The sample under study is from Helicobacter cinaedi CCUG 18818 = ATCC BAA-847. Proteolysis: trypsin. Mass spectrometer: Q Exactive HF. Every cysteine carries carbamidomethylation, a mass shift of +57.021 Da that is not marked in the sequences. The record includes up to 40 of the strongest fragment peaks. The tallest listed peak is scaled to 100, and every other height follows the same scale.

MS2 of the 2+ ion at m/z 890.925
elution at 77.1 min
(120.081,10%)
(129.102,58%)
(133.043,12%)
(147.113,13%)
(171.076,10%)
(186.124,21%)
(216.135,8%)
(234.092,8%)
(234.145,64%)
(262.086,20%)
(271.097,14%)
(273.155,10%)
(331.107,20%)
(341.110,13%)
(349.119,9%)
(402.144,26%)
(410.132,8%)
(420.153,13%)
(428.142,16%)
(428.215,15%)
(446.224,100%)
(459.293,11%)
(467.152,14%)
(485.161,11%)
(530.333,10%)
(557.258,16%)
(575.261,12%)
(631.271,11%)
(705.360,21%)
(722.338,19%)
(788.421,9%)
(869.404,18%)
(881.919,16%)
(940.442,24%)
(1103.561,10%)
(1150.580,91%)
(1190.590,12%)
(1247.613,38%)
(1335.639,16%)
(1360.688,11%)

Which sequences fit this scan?
EGGDSGKPIAFFEPDSK, 99%

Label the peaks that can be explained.
y1 147.113; y2 234.145; y4 446.224; y6 722.338; y7 869.404; y8 940.442; y10 1150.580; b7 631.271; y1-H2O 129.102; y2-H2O 216.135; y4-H2O 428.215; y5-H2O 557.258; b4-H2O 341.110; b5-H2O 428.142; b6-H2O 485.161; prec-H2O++ 881.919; int(GK) 186.124; int(SGK) 273.155; int(PIAFFE) 705.360; imm(F) 120.081

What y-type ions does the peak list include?
y1, y2, y4, y6, y7, y8 and y10.

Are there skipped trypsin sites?
Zero missed sites.

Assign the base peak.
The signal at m/z 446.224 is annotated y4: the last 4 residues (PDSK), charge 1+.